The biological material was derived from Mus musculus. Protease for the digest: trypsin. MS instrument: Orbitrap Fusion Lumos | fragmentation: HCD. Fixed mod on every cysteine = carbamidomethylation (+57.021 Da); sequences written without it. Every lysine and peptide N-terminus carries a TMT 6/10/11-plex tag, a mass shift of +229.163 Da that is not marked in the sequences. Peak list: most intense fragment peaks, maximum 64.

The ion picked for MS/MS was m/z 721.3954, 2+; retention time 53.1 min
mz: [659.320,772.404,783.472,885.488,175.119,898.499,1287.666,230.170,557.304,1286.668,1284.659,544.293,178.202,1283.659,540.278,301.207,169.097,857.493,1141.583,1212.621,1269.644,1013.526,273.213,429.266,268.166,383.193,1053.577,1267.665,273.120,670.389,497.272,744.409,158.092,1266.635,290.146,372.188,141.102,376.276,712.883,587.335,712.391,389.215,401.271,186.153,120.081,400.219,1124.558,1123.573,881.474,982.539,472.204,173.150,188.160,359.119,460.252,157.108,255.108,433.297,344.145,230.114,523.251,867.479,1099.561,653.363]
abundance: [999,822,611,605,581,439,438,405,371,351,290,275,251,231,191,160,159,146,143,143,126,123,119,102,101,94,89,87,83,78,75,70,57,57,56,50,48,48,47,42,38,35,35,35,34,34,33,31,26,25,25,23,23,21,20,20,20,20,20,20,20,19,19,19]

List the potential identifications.
AQDDLIPAVDR (99%)

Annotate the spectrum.
141.102 -> PA-28 internal; 157.108 -> y(1)-18; 158.092 -> y(1)-17; 169.097 -> PA internal; 175.119 -> y(1); 230.170 -> intact tag; 268.166 -> PAV internal; 273.120 -> y(2)-17; 273.213 -> a(1); 290.146 -> y(2); 301.207 -> b(1); 344.145 -> DDL internal; 359.119 -> QDD internal; 372.188 -> y(3)-17; 383.193 -> PAVD internal; 389.215 -> y(3); 401.271 -> a(2); 429.266 -> b(2); 460.252 -> y(4); 472.204 -> QDDL internal; 540.278 -> y(5)-17; 544.293 -> b(3); 557.304 -> y(5); 653.363 -> y(6)-17; 659.320 -> b(4); 670.389 -> y(6); 712.391 -> p-18^2+; 712.883 -> p-17^2+; 744.409 -> a(5); 772.404 -> b(5); 783.472 -> y(7); 857.493 -> a(6); 867.479 -> b(6)-18; 881.474 -> y(8)-17; 885.488 -> b(6); 898.499 -> y(8); 982.539 -> b(7); 1013.526 -> y(9); 1053.577 -> b(8); 1123.573 -> y(10)-18; 1124.558 -> y(10)-17; 1141.583 -> y(10); 1267.665 -> b(10)